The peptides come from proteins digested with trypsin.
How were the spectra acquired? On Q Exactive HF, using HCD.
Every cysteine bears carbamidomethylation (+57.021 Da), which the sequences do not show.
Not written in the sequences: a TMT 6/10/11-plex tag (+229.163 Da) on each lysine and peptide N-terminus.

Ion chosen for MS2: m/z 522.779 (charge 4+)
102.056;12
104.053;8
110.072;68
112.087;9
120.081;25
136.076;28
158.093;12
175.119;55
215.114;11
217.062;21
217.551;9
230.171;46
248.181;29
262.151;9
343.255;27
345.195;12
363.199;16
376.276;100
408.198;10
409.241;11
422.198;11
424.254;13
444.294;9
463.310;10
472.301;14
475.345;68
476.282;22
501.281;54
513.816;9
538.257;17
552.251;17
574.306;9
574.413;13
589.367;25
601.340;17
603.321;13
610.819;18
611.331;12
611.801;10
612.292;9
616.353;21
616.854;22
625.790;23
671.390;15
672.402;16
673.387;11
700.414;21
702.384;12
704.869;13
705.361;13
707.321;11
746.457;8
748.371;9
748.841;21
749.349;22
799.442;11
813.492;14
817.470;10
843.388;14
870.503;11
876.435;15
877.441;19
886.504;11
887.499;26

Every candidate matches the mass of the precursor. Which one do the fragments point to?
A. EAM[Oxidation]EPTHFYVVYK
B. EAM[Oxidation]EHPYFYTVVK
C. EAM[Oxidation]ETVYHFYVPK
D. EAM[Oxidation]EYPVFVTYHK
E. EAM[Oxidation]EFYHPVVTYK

B (EAM[Oxidation]EHPYFYTVVK).

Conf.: 99%
Annotated peaks:
ion	m/z
imm. E	102.056
imm. M	104.053
imm. H	110.072
imm. F	120.081
imm. Y	136.076
intact tag	230.171
y1	376.276
b5²⁺	422.198
y2	475.345
b7²⁺	552.251
y3	574.413
b8²⁺	625.790
b9²⁺	707.321
b10-H2O²⁺	748.841
b10-H2O²⁺ iso1	749.349
b5	843.388
Likely also present: LEEVLGR (2+), giving y1 175.119, y4 444.294, b2 472.301, b3 601.340, y6 702.384, b5 813.492